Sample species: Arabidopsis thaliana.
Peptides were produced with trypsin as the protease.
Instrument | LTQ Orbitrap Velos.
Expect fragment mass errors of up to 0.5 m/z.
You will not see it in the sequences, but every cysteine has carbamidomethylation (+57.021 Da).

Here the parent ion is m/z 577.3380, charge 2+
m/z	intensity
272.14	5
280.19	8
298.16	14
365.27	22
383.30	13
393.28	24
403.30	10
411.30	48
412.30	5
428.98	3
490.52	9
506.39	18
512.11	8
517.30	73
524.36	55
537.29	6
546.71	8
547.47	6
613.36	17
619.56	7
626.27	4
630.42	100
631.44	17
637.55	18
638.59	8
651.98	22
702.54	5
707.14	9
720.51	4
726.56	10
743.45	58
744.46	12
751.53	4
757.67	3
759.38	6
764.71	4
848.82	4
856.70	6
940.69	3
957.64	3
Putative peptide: [+26.0157]-LGTLLINNNR
Conf.: 90%
Modifications: an acetaldehyde adduct on the N-terminus; Calculated mass: 1152.6615 Da; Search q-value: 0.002; Neutral mass: 1152.661 Da
Explained peaks: 272.14 [y(2)-NH3+] | 280.19 [b(3)-H2O+] | 298.16 [b(3)+] | 383.30 [a(4)+] | 393.28 [b(4)-H2O+] | 403.30 [y(3)+] | 411.30 [b(4)+] | 412.30 [b(4)+ 13C] | 428.98 [y(7)++] | 506.39 [b(5)-H2O+] | 517.30 [y(4)+] | 524.36 [b(5)+] | 613.36 [y(5)-NH3+] | 619.56 [b(6)-H2O+] | 630.42 [y(5)+] | 631.44 [y(5)+ 13C] | 637.55 [b(6)+] | 638.59 [b(6)+ 13C] | 743.45 [y(6)+] | 744.46 [y(6)+ 13C] | 751.53 [b(7)+] | 940.69 [y(8)-NH3+] | 957.64 [y(8)+]